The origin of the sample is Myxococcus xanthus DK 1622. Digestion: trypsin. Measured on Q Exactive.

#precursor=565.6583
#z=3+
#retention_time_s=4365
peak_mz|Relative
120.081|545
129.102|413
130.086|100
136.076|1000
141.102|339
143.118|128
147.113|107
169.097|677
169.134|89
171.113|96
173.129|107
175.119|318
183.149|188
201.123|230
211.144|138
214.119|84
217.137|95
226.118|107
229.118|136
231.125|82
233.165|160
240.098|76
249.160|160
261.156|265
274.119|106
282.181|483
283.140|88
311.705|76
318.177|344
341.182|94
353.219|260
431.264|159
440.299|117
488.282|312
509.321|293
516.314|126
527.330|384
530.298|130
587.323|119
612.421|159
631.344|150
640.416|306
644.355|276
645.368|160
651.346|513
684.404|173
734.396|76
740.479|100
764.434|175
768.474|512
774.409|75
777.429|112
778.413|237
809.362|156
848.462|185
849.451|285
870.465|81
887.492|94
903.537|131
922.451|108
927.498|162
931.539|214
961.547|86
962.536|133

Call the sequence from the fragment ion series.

Precursor m/z 565.6583, charge 3+, neutral mass 1693.953 Da.

In the y series, reading runs from the C-terminus and begins at water plus a proton (19.018):
y1 147.113: +128.095 = K
y2 261.156: +114.043 = N
y3 318.177: +57.021 = G
y4 431.264: +113.087 = L/I
y5 488.282: +57.018 = G
y6 651.346: +163.064 = Y
y7 764.434: +113.088 = L/I
y8 927.498: +163.064 = Y
Last y ion to MH+: 767.46 = a gap, left open

Take a proton (1.007) as the start and read the b series from the N-terminus:
b? 440.299: +439.292 = a gap, left open
b? 527.330: +87.031 = S
b? 640.416: +113.086 = L/I
b? 768.474: +128.058 = Q
b? 931.539: +163.065 = Y

Combined: <gap 439.292>SLQYLYGLGNK. These steps give only the mass of each gap. Each L may be isoleucine.

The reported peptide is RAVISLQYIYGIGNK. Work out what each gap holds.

RAVI accounts for the 439.292 gap (calc. 439.291).
The whole peptide comes to 1693.952 Da, against 1693.953 measured.

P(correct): 0.99
Interpreted peaks: 129.102 y1-H2O | 130.086 y1-NH3 | 136.076 imm. Y | 147.113 y1 | 261.156 y2 | 311.705 b6-H2O++ | 318.177 y3 | 431.264 y4 | 440.299 b4 | 488.282 y5 | 509.321 b5-H2O | 527.330 b5 | 612.421 a6 | 640.416 b6 | 651.346 y6 | 740.479 a7 | 764.434 y7 | 768.474 b7 | 903.537 a8 | 927.498 y8 | 931.539 b8